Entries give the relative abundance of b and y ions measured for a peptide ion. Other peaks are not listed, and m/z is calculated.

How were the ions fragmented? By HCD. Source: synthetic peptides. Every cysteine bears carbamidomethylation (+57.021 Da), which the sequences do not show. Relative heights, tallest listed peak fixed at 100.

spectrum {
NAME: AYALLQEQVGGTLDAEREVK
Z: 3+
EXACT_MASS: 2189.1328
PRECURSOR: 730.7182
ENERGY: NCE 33
m/z,norm. int. [%],Annotation
147.113,9,y(1)
235.108,94,b(2)
246.181,13,y(2)
306.145,100,b(3)
366.206,2,y(6)^2
419.229,23,b(4)
531.325,11,y(4)
532.313,7,b(5)
559.296,5,y(10)^2
587.807,17,y(11)^2
637.341,13,y(12)^2
660.367,8,y(5)
660.372,8,b(6)
701.370,13,y(13)^2
731.405,45,y(6)
765.892,33,y(14)^2
829.921,41,y(15)^2
846.432,18,y(7)
886.463,57,y(16)^2
943.005,23,y(17)^2
959.516,10,y(8)
978.523,36,y(18)^2
1060.563,9,y(9)
1117.585,15,y(10)
1174.606,69,y(11)
1273.675,26,y(12)
1401.733,10,y(13)
1530.776,7,y(14)
1530.780,7,b(15)
}

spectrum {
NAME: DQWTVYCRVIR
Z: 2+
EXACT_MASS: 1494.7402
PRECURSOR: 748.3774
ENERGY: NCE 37
m/z,norm. int. [%],Annotation
175.119,86,y(1)
244.093,100,b(2)
288.203,10,y(2)
352.205,2,y(5)^2
387.271,13,y(3)
430.172,15,b(3)
433.737,4,y(6)^2
483.271,7,y(7)^2
531.220,10,b(4)
533.795,9,y(8)^2
543.373,3,y(4)
626.835,20,y(9)^2
630.288,1,b(5)
690.864,99,y(10)^2
703.403,8,y(5)
793.352,1,b(6)
866.466,9,y(6)
965.535,5,y(7)
1066.583,8,y(8)
1109.483,7,b(8)
1208.552,4,b(9)
1252.662,3,y(9)
1321.636,4,b(10)
}

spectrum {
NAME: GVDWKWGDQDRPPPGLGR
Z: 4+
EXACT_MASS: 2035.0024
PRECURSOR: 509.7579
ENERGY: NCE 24
m/z,norm. int. [%],Annotation
157.097,9,b(2)
175.119,1,y(1)
232.140,1,y(2)
272.124,2,b(3)
345.224,1,y(3)
347.206,1,y(7)^2
402.246,1,y(4)
425.256,1,y(8)^2
448.542,1,b(11)^3
458.203,1,b(4)
480.893,1,b(12)^3
482.770,1,y(9)^2
484.244,1,y(13)^3
499.299,2,y(5)
526.943,7,y(14)^3
546.799,4,y(10)^2
588.969,19,y(15)^3
594.259,1,b(10)^2
604.313,1,y(11)^2
621.304,2,b(17)^3
627.311,100,y(16)^3
632.823,6,y(12)^2
672.310,1,b(11)^2
693.404,1,y(7)
720.836,1,b(12)^2
725.863,12,y(13)^2
789.910,3,y(14)^2
846.400,1,b(15)^2
}

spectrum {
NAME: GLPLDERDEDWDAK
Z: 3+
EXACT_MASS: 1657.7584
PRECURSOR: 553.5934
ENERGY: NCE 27
m/z,norm. int. [%],Annotation
147.113,3,y(1)
171.113,8,b(2)
218.150,23,y(2)
268.166,1,b(3)
333.177,1,y(3)
517.731,1,y(8)^2
519.256,6,y(4)
582.252,14,y(9)^2
634.283,1,y(5)
639.765,25,y(10)^2
696.307,24,y(11)^2
744.834,100,y(12)^2
763.326,1,y(6)
}

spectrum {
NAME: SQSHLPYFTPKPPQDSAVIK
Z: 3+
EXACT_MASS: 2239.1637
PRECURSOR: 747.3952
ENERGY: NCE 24
m/z,norm. int. [%],Annotation
147.113,17,y(1)
216.098,19,b(2)
260.197,17,y(2)
303.130,6,b(3)
440.189,16,b(4)
477.766,60,y(9)^2
480.732,2,b(8)^2
517.334,14,y(5)
531.256,7,b(9)^2
553.273,56,b(5)
590.340,24,y(11)^2
640.864,6,y(12)^2
643.830,4,b(11)^2
692.356,7,b(12)^2
714.398,4,y(13)^2
795.930,2,y(14)^2
813.389,8,b(7)
844.456,100,y(15)^2
857.473,10,y(8)
862.426,12,b(15)^2
900.998,27,y(16)^2
941.460,13,b(17)^2
954.525,63,y(9)
960.457,12,b(8)
969.528,14,y(17)^2
1013.044,39,y(18)^2
1047.536,11,b(19)^2
1061.505,33,b(9)
1082.620,2,y(10)
1179.673,9,y(11)
1280.721,2,y(12)
1286.653,11,b(11)
}

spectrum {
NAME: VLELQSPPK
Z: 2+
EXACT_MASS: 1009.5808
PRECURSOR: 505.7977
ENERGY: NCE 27
m/z,norm. int. [%],Annotation
147.113,2,y(1)
213.160,51,b(2)
244.166,4,y(2)
278.658,1,y(5)^2
335.200,1,y(6)^2
341.218,30,y(3)
342.202,13,b(3)
399.721,1,y(7)^2
428.250,15,y(4)
455.286,2,b(4)
456.263,12,y(8)^2
556.309,11,y(5)
583.345,1,b(5)
669.393,27,y(6)
767.430,1,b(7)
798.436,100,y(7)
864.483,1,b(8)
911.520,17,y(8)
}

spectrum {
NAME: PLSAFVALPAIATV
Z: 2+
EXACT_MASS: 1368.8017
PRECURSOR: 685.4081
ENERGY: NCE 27
m/z,norm. int. [%],Annotation
118.086,14,y(1)
211.144,35,b(2)
219.134,94,y(2)
290.171,16,y(3)
298.176,17,b(3)
369.213,20,b(4)
516.282,20,b(5)
571.345,89,y(6)
615.350,36,b(6)
686.387,63,b(7)
755.466,5,y(8)
799.471,100,b(8)
896.524,5,b(9)
967.561,87,b(10)
1080.645,20,b(11)
1151.682,12,b(12)
}

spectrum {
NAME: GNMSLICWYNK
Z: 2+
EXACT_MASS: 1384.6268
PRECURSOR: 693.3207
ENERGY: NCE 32
m/z,norm. int. [%],Annotation
147.113,23,y(1)
172.072,100,b(2)
261.156,40,y(2)
303.112,13,b(3)
390.144,10,b(4)
424.219,49,y(3)
503.228,10,b(5)
610.298,37,y(4)
770.329,88,y(5)
883.413,79,y(6)
996.497,40,y(7)
1083.529,55,y(8)
1214.570,9,y(9)
}

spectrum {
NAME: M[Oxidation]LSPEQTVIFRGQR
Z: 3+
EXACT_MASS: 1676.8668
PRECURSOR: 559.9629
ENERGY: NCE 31
m/z,norm. int. [%],Annotation
175.119,5,y(1)
261.127,28,b(2)
348.159,11,b(3)
360.199,1,y(3)
388.730,1,y(6)^2
438.264,1,y(7)^2
488.788,6,y(8)^2
552.817,12,y(9)^2
617.339,7,y(10)^2
665.865,100,y(11)^2
709.381,99,y(12)^2
765.923,13,y(13)^2
}

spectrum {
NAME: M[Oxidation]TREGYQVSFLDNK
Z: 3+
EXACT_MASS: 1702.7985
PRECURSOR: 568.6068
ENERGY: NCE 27
m/z,norm. int. [%],Annotation
147.113,2,y(1)
249.090,1,b(2)
261.156,21,y(2)
296.131,1,b(5)^2
318.671,4,y(5)^2
362.187,7,y(6)^2
376.183,16,y(3)
377.663,8,b(6)^2
405.191,2,b(3)
411.721,4,y(7)^2
441.692,64,b(7)^2
475.751,1,y(8)^2
489.267,28,y(4)
491.227,13,b(8)^2
534.234,1,b(4)
534.743,8,b(9)^2
591.255,8,b(5)
608.277,1,b(10)^2
636.335,36,y(5)
722.332,1,b(12)^2
723.367,100,y(6)
728.365,3,y(12)^2
754.319,35,b(6)
778.889,2,y(13)^2
822.436,42,y(7)
882.377,49,b(7)
950.494,4,y(8)
981.446,8,b(8)
1068.478,2,b(9)
1215.546,1,b(10)
}